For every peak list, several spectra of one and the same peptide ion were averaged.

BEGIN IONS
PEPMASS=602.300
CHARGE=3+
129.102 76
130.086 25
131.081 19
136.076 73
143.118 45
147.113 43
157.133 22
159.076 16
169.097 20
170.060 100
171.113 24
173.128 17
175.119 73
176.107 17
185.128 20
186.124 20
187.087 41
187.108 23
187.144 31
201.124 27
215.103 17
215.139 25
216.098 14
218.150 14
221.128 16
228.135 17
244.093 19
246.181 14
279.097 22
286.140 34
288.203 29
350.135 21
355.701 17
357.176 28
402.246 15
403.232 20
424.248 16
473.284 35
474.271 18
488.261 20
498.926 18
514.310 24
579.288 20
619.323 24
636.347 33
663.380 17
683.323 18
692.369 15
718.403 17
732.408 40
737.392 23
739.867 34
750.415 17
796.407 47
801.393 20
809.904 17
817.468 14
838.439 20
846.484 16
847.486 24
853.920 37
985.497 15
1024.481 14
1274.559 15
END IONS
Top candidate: YDALQGTAFTTYAVQR
Assignment confidence: 0.99
PTMs: none; Formula: C81H121N21O26; Matched intensity: 21%; Cleavages seen: 9 of 15; Organism: Escherichia coli
Ions assigned: 136.08: immonium Y, 175.12: y1, 279.10: b2, 350.14: b3, 402.25: y3, 473.28: y4, 619.32: y5-NH3, 636.35: y5, 737.39: y6, 838.44: y7, 985.50: y8

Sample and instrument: Derived from Escherichia coli. Fragmented using HCD.